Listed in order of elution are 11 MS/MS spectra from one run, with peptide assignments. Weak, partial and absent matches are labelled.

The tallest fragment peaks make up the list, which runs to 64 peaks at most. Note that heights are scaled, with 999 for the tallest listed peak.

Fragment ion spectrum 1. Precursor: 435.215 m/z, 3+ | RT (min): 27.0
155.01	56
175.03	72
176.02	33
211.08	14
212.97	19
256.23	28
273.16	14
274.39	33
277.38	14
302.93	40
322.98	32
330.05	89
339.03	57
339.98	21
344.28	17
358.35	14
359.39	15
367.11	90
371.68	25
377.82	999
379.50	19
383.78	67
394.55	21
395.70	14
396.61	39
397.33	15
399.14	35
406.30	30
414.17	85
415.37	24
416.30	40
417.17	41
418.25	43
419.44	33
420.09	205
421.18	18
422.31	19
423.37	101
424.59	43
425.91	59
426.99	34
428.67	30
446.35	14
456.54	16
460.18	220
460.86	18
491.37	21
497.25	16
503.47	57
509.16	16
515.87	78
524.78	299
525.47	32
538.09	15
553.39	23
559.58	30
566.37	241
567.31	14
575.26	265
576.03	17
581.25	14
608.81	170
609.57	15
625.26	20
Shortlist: {"GPTEADE[Carbamidomethyl]LMKR": "30%", "GPTEAD[Carbamidomethyl]ELMKR": "25%", "GPTEADELM[Carbamidomethyl]KR": "10%", "GPTEADELMK[Carbamidomethyl]R": "5%"}
Same sequence; the site is what is uncertain.
Measured neutral mass: 1302.623 Da
What each peak is (best match): 175.03 y1, 460.18 y7++, 524.78 y8++, 575.26 y9++, 155.01 b2, 566.37 y9-H2O++, 377.82 y9-H2O+++, 367.11 y5++ or b4-H2O

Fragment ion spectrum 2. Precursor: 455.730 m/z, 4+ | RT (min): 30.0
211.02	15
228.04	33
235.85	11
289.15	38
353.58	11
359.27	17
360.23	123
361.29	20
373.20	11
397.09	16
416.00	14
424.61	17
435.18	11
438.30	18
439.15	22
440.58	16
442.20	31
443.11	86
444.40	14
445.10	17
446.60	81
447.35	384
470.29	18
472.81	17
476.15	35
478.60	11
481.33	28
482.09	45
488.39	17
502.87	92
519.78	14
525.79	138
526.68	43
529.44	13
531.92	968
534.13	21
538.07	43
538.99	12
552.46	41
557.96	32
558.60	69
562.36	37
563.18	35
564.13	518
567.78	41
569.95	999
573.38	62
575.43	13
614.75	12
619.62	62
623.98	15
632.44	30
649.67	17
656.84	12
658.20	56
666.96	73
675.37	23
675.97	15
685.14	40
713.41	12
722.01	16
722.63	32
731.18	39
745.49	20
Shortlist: unknown
Measured neutral mass: 1818.891 Da

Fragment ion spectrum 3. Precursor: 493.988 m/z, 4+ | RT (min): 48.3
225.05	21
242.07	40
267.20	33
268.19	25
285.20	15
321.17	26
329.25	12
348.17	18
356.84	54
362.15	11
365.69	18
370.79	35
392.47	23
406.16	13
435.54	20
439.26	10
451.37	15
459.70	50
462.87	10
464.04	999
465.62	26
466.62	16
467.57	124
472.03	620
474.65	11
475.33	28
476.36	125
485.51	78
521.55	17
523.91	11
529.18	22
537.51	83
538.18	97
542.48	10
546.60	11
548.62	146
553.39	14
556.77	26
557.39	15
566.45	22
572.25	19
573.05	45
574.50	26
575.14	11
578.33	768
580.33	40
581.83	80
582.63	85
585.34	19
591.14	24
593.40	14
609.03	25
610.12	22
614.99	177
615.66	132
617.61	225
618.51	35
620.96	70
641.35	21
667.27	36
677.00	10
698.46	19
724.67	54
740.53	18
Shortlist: not identified
Measured neutral mass: 1971.923 Da

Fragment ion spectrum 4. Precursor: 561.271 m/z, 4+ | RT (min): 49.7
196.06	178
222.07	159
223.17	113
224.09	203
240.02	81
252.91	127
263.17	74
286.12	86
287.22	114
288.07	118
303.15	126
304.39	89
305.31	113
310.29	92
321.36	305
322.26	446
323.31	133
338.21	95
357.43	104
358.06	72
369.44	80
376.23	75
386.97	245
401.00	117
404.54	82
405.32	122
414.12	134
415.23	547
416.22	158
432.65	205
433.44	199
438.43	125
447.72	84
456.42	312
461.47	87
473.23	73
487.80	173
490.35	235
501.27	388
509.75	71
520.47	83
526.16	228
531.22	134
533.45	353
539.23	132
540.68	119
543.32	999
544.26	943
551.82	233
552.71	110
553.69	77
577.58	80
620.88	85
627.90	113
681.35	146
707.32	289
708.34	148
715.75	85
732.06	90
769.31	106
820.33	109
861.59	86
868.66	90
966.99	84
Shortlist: no confident match
Measured neutral mass: 2241.055 Da

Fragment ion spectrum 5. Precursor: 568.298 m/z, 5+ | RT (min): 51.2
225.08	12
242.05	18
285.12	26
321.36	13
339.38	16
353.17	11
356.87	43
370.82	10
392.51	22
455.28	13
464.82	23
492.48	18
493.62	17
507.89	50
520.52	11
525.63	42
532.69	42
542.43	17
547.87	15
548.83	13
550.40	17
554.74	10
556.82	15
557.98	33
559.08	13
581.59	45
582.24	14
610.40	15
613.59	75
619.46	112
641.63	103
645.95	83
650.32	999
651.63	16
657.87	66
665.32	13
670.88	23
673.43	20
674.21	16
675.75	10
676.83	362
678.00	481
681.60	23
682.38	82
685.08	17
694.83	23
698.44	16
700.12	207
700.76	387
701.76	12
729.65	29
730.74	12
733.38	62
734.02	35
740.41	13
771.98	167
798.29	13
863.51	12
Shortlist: {"LQFHDVAGDIFHQQC[Carbamidomethyl]KRNE[Methyl]LVIR": "30%", "LQFHDVAGDIFHQQC[Carbamidomethyl]K[Methyl]RNELVIR": "5%"}
Same sequence; the site is what is uncertain.
Measured neutral mass: 2836.454 Da
What each peak is (best match): 729.65 y11++, 581.59 y13+++, 619.46 y14+++, 676.83 y16+++, 700.12 y17+++

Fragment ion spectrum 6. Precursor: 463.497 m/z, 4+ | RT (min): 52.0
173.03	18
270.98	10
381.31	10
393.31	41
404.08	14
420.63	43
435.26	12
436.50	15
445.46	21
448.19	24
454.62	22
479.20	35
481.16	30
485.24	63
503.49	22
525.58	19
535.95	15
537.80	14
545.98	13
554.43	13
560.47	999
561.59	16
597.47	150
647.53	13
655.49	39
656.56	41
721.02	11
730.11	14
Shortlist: {"ATPEEK[Carbamidomethyl]LKLEDFFAR": "10%", "ATPEEKLK[Carbamidomethyl]LEDFFAR": "5%", "ATPEE[Carbamidomethyl]KLKLEDFFAR": "5%", "ATPEEKLKLE[Carbamidomethyl]DFFAR": "5%"}
Same sequence; the site is what is uncertain.
Measured neutral mass: 1849.959 Da
What each peak is (best match): 393.31 y3, 655.49 y5, 485.24 y11+++, 560.47 y13+++, 656.56 b11++

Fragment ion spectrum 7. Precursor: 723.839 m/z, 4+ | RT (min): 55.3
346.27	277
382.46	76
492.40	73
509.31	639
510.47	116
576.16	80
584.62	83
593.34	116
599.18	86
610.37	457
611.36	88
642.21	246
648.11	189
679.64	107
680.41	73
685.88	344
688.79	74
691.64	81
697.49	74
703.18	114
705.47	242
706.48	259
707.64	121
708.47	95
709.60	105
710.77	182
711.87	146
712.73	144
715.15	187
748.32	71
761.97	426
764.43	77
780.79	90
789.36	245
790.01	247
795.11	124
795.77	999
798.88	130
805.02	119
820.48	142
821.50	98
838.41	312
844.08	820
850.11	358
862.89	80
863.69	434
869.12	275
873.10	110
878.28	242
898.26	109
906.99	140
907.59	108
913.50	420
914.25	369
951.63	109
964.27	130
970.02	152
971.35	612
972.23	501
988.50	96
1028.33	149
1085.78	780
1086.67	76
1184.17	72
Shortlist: {"MMTKK[Carbamidomethyl]PGMFFNPEESELDLTYGNR": "15%", "MMTKKPGM[Carbamidomethyl]FFNPEESELDLTYGNR": "15%", "MMTK[Carbamidomethyl]KPGMFFNPEESELDLTYGNR": "10%", "[Carbamidomethyl]-MMTKKPGMFFNPEESELDLTYGNR": "10%"}
Same sequence; the site is what is uncertain.
Measured neutral mass: 2891.327 Da
What each peak is (best match): 346.27 y3, 509.31 y4, 610.37 y5, 838.41 y7, 951.63 y8, 584.62 y10++, 844.08 y21+++, 798.88 b13++, 863.69 b14++, 971.35 b16++, 1028.33 b17++, 1085.78 b18++, 795.77 b20+++, 850.11 b21+++, 869.12 b22+++, 593.34 y5-NH3, 705.47 y6-H2O, 706.48 y6-NH3, 820.48 y7-H2O, 685.88 b11++ or b17+++, 761.97 y13++ or b19+++, 906.99 b15++ or b23+++, 510.47 y4 M+1, 611.36 y5 M+1, 707.64 y6-NH3 M+1

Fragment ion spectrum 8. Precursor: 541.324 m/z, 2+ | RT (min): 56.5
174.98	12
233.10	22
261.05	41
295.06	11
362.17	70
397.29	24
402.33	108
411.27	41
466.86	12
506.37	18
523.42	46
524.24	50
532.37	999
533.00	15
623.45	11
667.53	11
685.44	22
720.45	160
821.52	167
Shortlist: {"IFTPLLHQI": "99%"}
Measured neutral mass: 1080.633 Da
What each peak is: 397.29 y3, 623.45 y5, 720.45 y6, 821.52 y7, 411.27 y7++, 261.05 b2, 362.17 b3, 685.44 b6, 402.33 y7-H2O++, 233.10 a2, 532.37 prec-H2O++

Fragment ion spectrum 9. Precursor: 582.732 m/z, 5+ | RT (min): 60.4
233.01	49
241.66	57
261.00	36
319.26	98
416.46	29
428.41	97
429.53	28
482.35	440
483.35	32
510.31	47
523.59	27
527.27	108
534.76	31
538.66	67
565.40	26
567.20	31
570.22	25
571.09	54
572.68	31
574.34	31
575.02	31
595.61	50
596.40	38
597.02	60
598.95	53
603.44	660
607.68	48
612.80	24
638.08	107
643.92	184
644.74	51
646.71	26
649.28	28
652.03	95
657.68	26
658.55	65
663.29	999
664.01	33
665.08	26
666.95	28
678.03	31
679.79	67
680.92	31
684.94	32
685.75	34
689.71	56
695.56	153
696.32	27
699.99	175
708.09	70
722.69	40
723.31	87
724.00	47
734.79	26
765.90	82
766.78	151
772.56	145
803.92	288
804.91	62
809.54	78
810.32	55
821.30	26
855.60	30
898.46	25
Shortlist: {"IFTPLLH[Carbamidomethyl]QIELEKPKPIPYIYGSR": "10%", "IFTPLLHQIELEK[Carbamidomethyl]PKPIPYIYGSR": "10%", "IFTPLLHQIELE[Carbamidomethyl]KPKPIPYIYGSR": "5%", "IFTPLLHQIE[Carbamidomethyl]LEKPKPIPYIYGSR": "5%"}
Same sequence; the site is what is uncertain.
Measured neutral mass: 2908.624 Da
What each peak is (best match): 319.26 y3, 482.35 y4, 428.41 y7++, 772.56 b19+++, 765.90 y13-NH3++ or y13-H2O++, 483.35 y4 M+1

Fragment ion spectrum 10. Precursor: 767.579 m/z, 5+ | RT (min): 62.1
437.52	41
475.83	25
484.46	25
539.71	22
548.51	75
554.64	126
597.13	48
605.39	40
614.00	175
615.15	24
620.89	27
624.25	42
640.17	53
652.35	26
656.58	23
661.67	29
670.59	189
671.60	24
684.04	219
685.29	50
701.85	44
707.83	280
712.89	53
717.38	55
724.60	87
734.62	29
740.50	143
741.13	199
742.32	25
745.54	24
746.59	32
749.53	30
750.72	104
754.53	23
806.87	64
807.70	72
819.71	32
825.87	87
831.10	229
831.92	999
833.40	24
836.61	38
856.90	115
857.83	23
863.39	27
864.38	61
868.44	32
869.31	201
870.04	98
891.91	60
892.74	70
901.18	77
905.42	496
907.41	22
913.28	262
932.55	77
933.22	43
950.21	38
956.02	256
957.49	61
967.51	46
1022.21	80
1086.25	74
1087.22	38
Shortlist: {"DVM[Oxidation]QNHLLQMLC[Carbamidomethyl]LVAMEKPASTNSDDVRDEKVK picked at isotope +3": "70%", "DVMQNHLLQM[Oxidation]LC[Carbamidomethyl]LVAMEKPASTNSDDVRDEKVK picked at isotope +3": "10%", "DVMQNH[Oxidation]LLQMLC[Carbamidomethyl]LVAMEKPASTNSDDVRDEKVK picked at isotope +3": "5%"}
Same sequence; the site is what is uncertain.
Measured neutral mass: 3832.859 Da (M+3 peak)
What each peak is (best match): 831.10 y15++, 684.04 y18+++, 740.50 y20+++, 869.31 y23+++, 741.13 b6, 967.51 b8, 614.00 b10++, 670.59 b11++, 856.90 b14++, 1022.21 b17++, 724.60 b18+++, 750.72 b12++ or b19-H2O+++, 742.32 b6 M+1

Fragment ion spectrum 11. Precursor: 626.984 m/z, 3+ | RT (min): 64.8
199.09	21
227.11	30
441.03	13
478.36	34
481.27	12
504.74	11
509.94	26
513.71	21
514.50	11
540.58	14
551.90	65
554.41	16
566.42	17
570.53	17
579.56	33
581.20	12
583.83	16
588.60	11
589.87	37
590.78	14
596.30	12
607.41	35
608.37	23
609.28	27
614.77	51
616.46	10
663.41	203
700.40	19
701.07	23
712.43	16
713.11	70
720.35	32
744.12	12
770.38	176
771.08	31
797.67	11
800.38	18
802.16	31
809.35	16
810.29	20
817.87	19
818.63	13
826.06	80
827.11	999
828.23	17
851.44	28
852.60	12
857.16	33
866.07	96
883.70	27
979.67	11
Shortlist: {"LILDVFC[Carbamidomethyl]GSQMH[Carbamidomethyl]FVR": "35%", "LILDVFC[Carbamidomethyl]GSQM[Carbamidomethyl]HFVR": "30%"}
Same sequence; the site is what is uncertain.
Measured neutral mass: 1877.930 Da
What each peak is (best match): 509.94 y8++, 589.87 y9++, 663.41 y10++, 713.11 y11++, 770.38 y12++, 827.11 y13++, 883.70 y14++, 227.11 b2, 199.09 a2

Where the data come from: The sample originates from Homo sapiens. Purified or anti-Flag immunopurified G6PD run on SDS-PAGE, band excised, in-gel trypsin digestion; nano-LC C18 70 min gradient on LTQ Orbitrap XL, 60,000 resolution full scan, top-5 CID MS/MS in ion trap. Recorded for this sample: genotype: G6PD site-specific acetyl-lysine K432; extract: in-gel trypsin digest of G6PD band. Proteolytic enzyme: trypsin. The experiment used CID for fragmentation. The fragment scans are low resolution (about ±0.5 m/z).